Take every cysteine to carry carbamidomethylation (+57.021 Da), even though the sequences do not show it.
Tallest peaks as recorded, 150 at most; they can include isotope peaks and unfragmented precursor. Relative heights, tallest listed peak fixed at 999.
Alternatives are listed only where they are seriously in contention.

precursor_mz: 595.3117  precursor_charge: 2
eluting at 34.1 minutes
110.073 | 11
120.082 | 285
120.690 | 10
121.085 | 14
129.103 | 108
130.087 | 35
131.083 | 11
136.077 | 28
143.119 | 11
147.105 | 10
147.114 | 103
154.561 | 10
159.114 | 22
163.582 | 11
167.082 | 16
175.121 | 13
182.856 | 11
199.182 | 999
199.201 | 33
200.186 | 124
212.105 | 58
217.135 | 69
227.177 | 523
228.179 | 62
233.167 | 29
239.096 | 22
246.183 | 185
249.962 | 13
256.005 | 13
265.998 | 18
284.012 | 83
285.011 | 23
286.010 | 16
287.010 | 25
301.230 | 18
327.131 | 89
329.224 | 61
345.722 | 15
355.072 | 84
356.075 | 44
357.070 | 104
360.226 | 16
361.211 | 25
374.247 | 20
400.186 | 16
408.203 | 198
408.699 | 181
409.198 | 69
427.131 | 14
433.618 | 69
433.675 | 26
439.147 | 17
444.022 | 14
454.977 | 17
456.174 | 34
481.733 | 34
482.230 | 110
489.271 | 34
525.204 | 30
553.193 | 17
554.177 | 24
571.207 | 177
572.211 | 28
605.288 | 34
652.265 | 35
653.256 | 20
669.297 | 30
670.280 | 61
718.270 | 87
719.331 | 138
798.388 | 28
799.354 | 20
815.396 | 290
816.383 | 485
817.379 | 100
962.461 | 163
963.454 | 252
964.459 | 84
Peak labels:
120.082 immonium F
121.085 immonium F isotope
129.103 y1-H2O
130.087 y1-NH3
147.114 y1
199.182 a2
200.186 a2 isotope
212.105 internal-PN
227.177 b2
228.179 b2 isotope
246.183 y2
327.131 internal-PND
361.211 y3
374.247 b3
400.186 y7-NH3++
408.699 y7++
409.198 y7++ isotope
456.174 internal-PNDE
482.230 y8++
571.207 internal-PNDEN[+0.9840]
572.211 internal-PNDEN[+0.9840] isotope
605.288 y5
719.331 y6
799.354 y7-NH3
816.383 y7
817.379 y7 isotope
963.454 y8
964.459 y8 isotope
Matches:
- IIFPNDEN[+0.9840]VK (75%)
- IIFPN[+0.9840]DENVK (20%)
The site of the modification is ambiguous.

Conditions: The sample was prepared from Homo sapiens. The sample was digested using trypsin. The experiment used HCD for fragmentation.